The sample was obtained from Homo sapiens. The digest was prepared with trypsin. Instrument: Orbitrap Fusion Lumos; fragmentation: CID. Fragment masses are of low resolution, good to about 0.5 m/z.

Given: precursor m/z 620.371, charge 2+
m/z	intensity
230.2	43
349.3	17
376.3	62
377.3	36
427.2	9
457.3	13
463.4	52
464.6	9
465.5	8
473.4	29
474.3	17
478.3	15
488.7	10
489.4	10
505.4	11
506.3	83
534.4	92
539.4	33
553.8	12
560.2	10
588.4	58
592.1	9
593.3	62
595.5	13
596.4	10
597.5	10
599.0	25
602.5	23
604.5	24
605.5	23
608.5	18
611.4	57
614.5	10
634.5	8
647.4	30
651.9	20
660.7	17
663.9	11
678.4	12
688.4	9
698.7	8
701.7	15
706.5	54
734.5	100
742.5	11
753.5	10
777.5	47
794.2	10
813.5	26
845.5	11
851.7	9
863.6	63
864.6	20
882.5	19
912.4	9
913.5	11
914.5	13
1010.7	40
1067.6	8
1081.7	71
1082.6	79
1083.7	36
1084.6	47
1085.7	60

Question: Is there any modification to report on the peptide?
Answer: Yes. Present: a TMT 6/10/11-plex tag on the N-terminus and a TMT 6/10/11-plex tag on K7.

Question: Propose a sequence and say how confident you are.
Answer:
1. [TMT6plex]-FESIASK[TMT6plex] (confidence 0.99)

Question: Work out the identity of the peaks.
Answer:
mz,ion
349.3,a1
376.3,y1
463.4,y2
478.3,a2
506.3,b2
534.4,y3
593.3,b3
611.4,prec-H2O++
647.4,y4
678.4,a4
688.4,b4-H2O
706.5,b4
734.5,y5
777.5,b5
845.5,y6-H2O
863.6,y6